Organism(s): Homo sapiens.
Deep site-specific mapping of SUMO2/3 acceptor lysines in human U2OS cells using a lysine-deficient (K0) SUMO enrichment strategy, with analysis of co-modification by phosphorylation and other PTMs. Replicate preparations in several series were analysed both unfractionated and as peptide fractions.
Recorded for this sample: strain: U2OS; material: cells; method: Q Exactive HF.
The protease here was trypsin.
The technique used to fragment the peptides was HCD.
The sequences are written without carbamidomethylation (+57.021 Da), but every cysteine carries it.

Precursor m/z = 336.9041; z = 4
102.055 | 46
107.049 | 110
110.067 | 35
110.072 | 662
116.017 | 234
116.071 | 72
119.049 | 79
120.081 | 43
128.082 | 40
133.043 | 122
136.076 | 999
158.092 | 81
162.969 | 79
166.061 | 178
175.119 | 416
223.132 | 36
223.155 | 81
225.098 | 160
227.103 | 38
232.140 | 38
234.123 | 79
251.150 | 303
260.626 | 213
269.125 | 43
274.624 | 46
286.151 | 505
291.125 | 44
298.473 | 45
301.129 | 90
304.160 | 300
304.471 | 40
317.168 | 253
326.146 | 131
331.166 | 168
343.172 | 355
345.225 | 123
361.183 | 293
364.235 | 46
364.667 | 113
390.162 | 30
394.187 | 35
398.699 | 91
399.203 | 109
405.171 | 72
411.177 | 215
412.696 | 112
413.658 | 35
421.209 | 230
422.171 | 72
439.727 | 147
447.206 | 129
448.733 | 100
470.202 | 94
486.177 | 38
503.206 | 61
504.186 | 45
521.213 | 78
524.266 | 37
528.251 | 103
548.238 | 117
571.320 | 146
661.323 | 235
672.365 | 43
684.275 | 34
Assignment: IHLCHYCGER
Assignment confidence: very strong
Formula: C56H85N19O16S2
Precursor error: +0.7 ppm
Matched intensity: 59%
Protein match: Zinc finger and BTB domain-containing protein 25 (ZBTB25, P24278)
Location: 237-246
Measured neutral mass: 1343.587 Da
Interpreted peaks:
102.055 | 46 [Imm-E]
107.049 | 110 [n/a]
110.067 | 35 [n/a]
110.072 | 662 [Imm-H]
116.017 | 234 [n/a]
116.071 | 72 [n/a]
119.049 | 79 [n/a]
120.081 | 43 [n/a]
128.082 | 40 [n/a]
133.043 | 122 [Imm-C(cam)]
136.076 | 999 [Imm-Y]
158.092 | 81 [y1-NH3]
162.969 | 79 [n/a]
166.061 | 178 [n/a]
175.119 | 416 [y1]
223.132 | 36 [n/a]
223.155 | 81 [a2]
225.098 | 160 [n/a]
227.103 | 38 [n/a]
232.140 | 38 [n/a]
234.123 | 79 [n/a]
251.150 | 303 [b2]
260.626 | 213 [n/a]
269.125 | 43 [n/a]
274.624 | 46 [n/a]
286.151 | 505 [y2-H2O]
291.125 | 44 [n/a]
298.473 | 45 [n/a]
301.129 | 90 [int HY]
304.160 | 300 [y2]
304.471 | 40 [n/a]
317.168 | 253 [n/a]
326.146 | 131 [n/a]
331.166 | 168 [b5++]
343.172 | 355 [y3-H2O]
345.225 | 123 [n/a]
361.183 | 293 [y3]
364.235 | 46 [b3]
364.667 | 113 [n/a]
390.162 | 30 [n/a]
394.187 | 35 [n/a]
398.699 | 91 [n/a]
399.203 | 109 [n/a]
405.171 | 72 [n/a]
411.177 | 215 [y6++]
412.696 | 112 [b6++]
413.658 | 35 [n/a]
421.209 | 230 [n/a]
422.171 | 72 [n/a]
439.727 | 147 [n/a]
447.206 | 129 [n/a]
448.733 | 100 [n/a]
470.202 | 94 [n/a]
486.177 | 38 [n/a]
503.206 | 61 [y4-H2O]
504.186 | 45 [y4-NH3]
521.213 | 78 [y4]
524.266 | 37 [b4]
528.251 | 103 [n/a]
548.238 | 117 [int HLCH]
571.320 | 146 [n/a]
661.323 | 235 [b5]
672.365 | 43 [n/a]
684.275 | 34 [y5]